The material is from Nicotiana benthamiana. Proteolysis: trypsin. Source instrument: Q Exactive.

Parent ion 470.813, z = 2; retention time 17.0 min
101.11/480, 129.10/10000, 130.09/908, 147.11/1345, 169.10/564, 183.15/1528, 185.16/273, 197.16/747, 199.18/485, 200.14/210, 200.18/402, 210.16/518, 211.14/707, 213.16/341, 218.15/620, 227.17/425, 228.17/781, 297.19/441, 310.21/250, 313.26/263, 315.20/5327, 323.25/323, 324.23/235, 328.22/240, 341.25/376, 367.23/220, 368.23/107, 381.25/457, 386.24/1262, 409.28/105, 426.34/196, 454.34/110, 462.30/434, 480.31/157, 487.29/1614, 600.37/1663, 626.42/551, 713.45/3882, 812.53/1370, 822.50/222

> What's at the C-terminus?
K, that is, lysine.

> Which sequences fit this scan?
KVIITAPAK (prob. 99%)

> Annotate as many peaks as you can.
{"129.10": "y1-H2O", "315.20": "y3", "713.45": "y7", "600.37": "y6", "487.29": "y5", "812.53": "y8", "147.11": "y1", "386.24": "y4", "130.09": "y1-NH3", "228.17": "b2", "211.14": "b2-NH3", "218.15": "y2", "169.10": "AP internal", "626.42": "b6", "210.16": "b2-H2O", "199.18": "II-CO internal", "101.11": "a1", "297.19": "y3-H2O", "462.30": "precursor-NH3 2+", "227.17": "II internal", "200.18": "a2", "341.25": "b3", "213.16": "VI internal", "323.25": "b3-H2O", "185.16": "VI-CO internal", "313.26": "a3", "310.21": "IIT-H2O internal", "328.22": "IIT internal", "324.23": "b3-NH3", "200.14": "y2-H2O", "426.34": "a4", "454.34": "b4", "368.23": "y4-H2O"}